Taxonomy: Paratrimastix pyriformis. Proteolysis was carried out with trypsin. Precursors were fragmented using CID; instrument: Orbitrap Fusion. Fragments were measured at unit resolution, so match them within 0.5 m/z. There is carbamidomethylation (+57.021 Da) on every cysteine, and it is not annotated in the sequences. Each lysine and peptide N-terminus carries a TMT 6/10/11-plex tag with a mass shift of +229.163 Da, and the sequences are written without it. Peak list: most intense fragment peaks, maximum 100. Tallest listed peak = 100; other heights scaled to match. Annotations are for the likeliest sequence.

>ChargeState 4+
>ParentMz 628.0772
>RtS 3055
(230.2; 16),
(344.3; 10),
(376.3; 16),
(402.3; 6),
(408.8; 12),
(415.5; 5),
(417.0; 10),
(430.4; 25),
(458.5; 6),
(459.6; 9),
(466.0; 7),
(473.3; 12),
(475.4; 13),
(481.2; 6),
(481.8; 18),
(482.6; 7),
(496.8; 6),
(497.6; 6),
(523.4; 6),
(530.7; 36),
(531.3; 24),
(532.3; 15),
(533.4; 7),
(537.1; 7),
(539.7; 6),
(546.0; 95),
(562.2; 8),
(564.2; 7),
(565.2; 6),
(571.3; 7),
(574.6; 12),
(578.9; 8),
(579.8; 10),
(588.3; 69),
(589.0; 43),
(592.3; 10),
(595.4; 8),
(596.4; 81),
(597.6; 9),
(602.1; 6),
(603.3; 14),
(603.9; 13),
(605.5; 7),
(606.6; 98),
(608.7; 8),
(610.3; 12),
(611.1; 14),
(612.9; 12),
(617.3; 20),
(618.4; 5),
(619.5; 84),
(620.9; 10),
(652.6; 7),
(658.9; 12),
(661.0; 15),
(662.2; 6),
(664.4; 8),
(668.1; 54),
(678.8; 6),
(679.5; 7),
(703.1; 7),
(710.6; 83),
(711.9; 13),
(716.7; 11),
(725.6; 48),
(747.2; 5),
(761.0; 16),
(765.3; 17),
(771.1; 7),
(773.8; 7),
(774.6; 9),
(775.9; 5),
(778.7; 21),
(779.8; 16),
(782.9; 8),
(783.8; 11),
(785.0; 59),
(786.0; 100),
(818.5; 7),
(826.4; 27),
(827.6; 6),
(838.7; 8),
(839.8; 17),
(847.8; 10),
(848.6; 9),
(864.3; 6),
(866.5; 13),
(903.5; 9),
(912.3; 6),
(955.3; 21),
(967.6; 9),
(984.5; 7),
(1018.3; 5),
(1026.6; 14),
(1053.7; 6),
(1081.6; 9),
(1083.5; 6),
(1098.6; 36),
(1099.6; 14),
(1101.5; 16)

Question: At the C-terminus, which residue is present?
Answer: Lysine, written K.

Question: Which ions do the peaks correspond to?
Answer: 376.3 (y1) | 475.4 (y2) | 417.0 (y3 2+) | 546.0 (y5 2+) | 668.1 (y7 2+) | 725.6 (y8 2+) | 782.9 (y9 2+) | 847.8 (y10 2+) | 344.3 (b4 2+) | 408.8 (b5 2+) | 473.3 (b6 2+) | 530.7 (b7 2+) | 588.3 (b8 2+) | 710.6 (b10 2+) | 839.8 (b12 2+)

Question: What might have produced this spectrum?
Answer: ARTEEEDDEDEEKVK, 99%

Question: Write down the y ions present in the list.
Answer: y1, y2, y3, y5, y7, y8, y9 and y10.

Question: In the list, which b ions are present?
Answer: b4, b5, b6, b7, b8, b10 and b12.

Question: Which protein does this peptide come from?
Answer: Ribosomal protein L1 (PAPYR_10299, A0ABQ8UA40), residues 352 to 366.

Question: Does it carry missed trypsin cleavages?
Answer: Yes, 2; the enzyme did not cut after R2 and K13.